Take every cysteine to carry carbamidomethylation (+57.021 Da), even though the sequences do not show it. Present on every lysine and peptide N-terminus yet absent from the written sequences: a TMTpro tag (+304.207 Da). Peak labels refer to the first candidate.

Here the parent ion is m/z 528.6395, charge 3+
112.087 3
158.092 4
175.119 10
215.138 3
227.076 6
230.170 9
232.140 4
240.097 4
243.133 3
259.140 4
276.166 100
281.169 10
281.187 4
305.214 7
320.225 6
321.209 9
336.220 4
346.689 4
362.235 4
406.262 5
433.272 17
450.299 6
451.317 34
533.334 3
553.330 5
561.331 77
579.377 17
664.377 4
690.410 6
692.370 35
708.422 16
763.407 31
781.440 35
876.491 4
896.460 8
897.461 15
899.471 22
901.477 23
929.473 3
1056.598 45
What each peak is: 215.138 -> internal LE-CO; 243.133 -> internal LE; 305.214 -> cleaved tag; 362.235 -> b1; 433.272 -> b2; 451.317 -> y1; 533.334 -> a3; 561.331 -> b3; 579.377 -> y2; 664.377 -> a4; 690.410 -> y3-H2O; 692.370 -> b4; 708.422 -> y3; 763.407 -> b5; 876.491 -> b6
Putative peptide: GAQMALEQK - near certain, 99%
Explained intensity: 43% | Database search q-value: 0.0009

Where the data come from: The protease here was trypsin. Spectrometer: Orbitrap Exploris 480. The software merged each recognised isotope cluster into one peak at charge 1.